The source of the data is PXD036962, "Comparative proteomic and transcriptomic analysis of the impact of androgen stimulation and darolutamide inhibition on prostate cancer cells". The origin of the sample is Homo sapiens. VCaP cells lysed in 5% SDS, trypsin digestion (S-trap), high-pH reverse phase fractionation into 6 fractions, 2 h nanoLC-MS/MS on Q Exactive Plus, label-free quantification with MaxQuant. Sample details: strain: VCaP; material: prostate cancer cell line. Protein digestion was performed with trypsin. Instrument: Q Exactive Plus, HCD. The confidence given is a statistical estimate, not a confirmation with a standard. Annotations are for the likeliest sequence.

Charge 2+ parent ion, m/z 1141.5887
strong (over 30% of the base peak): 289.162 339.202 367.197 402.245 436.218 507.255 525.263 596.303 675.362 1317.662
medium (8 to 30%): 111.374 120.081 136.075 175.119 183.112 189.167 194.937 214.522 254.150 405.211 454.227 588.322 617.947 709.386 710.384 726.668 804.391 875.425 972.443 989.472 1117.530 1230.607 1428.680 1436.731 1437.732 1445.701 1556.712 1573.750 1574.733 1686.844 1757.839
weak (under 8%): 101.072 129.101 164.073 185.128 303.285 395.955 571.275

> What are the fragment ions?
y1+ +R = 175.119, y2+ +N = 289.162, y3+ +I = 402.245, y4+ +W = 588.322, y5+ +S = 675.362, y6+ +E = 804.391, y7+ +A = 875.425, y8+ +N = 989.472, y9+ +Q = 1117.530, y10+ +L = 1230.607, y11+ +S = 1317.662, y12+ +Q = 1445.701, y13+ +Q = 1573.750, y14+ +L = 1686.844, b4+ = 367.197, b5+ +S = 454.227, b6+ +A = 525.263, b7+ +A = 596.303, b8+ +L = 709.386, y8-NH3+ = 972.443, y12-NH3+ = 1428.680, y13-NH3+ = 1556.712, b5-H2O+ = 436.218, b6-H2O+ = 507.255, a4+ = 339.202, AL internal = 185.128, Q immonium = 101.072

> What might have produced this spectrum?
[Gln->pyro-Glu]-QAALSAALQQSLQNAESWINR (0.90)

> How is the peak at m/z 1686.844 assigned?
m/z 1686.844 is assigned as y14+, that is, the last 14 residues (LQQSLQNAESWINR), charge 1+.

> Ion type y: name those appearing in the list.
y1, y2, y3, y4, y5, y6, y7, y8, y9, y10, y11, y12, y13 and y14.